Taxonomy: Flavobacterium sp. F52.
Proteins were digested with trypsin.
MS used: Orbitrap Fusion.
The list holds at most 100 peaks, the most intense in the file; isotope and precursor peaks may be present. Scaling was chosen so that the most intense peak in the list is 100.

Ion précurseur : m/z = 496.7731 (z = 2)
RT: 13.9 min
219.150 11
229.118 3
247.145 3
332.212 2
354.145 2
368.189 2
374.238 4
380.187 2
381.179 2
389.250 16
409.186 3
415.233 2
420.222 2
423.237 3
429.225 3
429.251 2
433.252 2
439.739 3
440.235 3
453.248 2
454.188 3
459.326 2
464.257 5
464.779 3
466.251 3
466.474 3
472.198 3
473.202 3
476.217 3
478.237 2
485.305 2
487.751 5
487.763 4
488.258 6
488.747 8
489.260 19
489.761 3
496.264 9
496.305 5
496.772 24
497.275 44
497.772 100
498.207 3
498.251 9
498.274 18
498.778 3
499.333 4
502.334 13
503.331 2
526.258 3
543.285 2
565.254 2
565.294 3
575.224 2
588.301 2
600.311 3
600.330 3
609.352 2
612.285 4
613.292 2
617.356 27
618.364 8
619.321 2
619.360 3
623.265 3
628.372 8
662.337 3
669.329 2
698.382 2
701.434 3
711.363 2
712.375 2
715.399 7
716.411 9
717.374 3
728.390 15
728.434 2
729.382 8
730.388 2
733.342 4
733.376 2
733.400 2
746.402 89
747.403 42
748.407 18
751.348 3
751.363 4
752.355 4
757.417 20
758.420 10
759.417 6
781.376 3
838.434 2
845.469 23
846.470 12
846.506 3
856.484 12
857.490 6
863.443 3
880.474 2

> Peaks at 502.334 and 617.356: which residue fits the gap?
With a residue mass of 115.027, aspartate (D) matches the gap of 115.022.

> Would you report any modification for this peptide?
No modification to report.

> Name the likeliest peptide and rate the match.
FVEDINKK
Certainty: 0.99

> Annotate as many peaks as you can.
219.150 -> a2; 229.118 -> VE internal; 247.145 -> b2; 389.250 -> y3; 423.237 -> y7(2+); 473.202 -> b4-H2O; 485.305 -> y4-NH3; 487.763 -> p-H2O(2+); 488.258 -> p-NH3(2+); 496.772 -> p(2+); 502.334 -> y4; 600.330 -> y5-NH3; 617.356 -> y5; 618.364 -> y5+i; 728.390 -> y6-H2O; 729.382 -> y6-NH3; 730.388 -> y6-NH3+i; 746.402 -> y6; 747.403 -> y6+i; 748.407 -> y6+2i; 845.469 -> y7; 846.470 -> y7+i

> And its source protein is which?
Chromosomal replication initiator protein DnaA (dnaA, A0A1G5I4A6, Flavobacterium anhuiense), residues 465 to 472.

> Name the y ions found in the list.
y3, y4, y5, y6 and y7.